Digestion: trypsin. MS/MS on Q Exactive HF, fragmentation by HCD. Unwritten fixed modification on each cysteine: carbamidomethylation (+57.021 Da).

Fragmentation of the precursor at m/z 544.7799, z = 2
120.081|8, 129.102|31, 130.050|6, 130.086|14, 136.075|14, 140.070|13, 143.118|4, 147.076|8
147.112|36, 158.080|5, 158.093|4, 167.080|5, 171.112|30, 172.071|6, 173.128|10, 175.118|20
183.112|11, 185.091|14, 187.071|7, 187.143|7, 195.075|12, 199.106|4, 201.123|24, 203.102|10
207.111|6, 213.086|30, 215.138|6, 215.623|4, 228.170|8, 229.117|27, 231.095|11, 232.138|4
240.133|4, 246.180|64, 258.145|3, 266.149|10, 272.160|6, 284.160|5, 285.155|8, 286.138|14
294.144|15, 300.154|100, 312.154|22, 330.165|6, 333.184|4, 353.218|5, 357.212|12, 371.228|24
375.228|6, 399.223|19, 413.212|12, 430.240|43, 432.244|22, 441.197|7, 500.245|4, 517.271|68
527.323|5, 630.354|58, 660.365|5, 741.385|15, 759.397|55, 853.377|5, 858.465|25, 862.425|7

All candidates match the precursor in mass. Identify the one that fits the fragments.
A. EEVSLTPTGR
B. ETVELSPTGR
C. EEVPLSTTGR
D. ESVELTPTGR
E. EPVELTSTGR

Option B.

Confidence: 99%
Annotation:
y1 +R 175.12
y2 +G 232.14
y3 +T 333.18
y4 +P 430.24
y5 +S 517.27
y6 +L 630.35
y7 +E 759.40
y8 +V 858.47
b2 +ET 231.10
b3 +V 330.17
y1-NH3 158.09
y4-NH3 413.21
y5-NH3 500.25
y7-H2O 741.39
b2-H2O 213.09
b3-H2O 312.15
b4-H2O 441.20
a2 203.10
int(SPT) 286.14
int(LSPT) 399.22